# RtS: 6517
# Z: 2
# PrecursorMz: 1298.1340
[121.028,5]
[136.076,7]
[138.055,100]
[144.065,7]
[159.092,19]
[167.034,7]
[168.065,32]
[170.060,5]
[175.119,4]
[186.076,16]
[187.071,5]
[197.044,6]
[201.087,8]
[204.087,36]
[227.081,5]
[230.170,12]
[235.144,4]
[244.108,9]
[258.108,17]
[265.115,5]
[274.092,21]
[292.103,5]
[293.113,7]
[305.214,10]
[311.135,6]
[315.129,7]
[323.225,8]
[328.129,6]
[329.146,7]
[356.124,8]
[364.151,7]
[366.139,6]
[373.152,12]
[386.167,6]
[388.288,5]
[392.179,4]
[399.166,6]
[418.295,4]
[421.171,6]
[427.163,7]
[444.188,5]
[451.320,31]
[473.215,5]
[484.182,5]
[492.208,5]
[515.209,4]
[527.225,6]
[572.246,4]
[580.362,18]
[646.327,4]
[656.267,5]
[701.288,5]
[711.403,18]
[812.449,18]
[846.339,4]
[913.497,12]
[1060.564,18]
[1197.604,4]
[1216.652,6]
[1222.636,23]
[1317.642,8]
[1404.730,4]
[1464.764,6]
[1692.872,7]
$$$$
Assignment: WGEAGAEYVVESTGVFTTMEK[TMTpro]
Estimated confidence: near certain
Modified residues: a TMTpro tag on K21
Elemental formula: C110[13C]7H176N24[15N]2O38S
Precursor error: -0.0 ppm
Share of listed intensity explained: 36%
Cleavages seen: 13 of 20
Observed mass: 2594.253 Da
Interpreted peaks: 451.320 y1, 159.092 immonium W, 711.403 y3, 812.449 y4, 580.362 y2, 1060.564 y6, 258.108 internal GEA, 913.497 y5, 373.152 b3, 305.214 cleaved tag, 244.108 b2, 329.146 internal EAGA, 364.151 internal AEY, 315.129 internal GEAG, 136.076 immonium Y, 1216.652 y8, 421.171 internal GAEY, 444.188 b4, 701.288 b7, 1404.730 y10, 392.179 internal EYV, 572.246 b6, 846.339 b8-H2O

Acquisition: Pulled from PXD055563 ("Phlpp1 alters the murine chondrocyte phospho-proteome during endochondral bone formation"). The sample under study is from Mus musculus. Experimental condition: material: chondrocytes; extract: total protein (unenriched); fraction: 08. Proteins were subjected to digestion with trypsin. Instrument used: Orbitrap Fusion Lumos.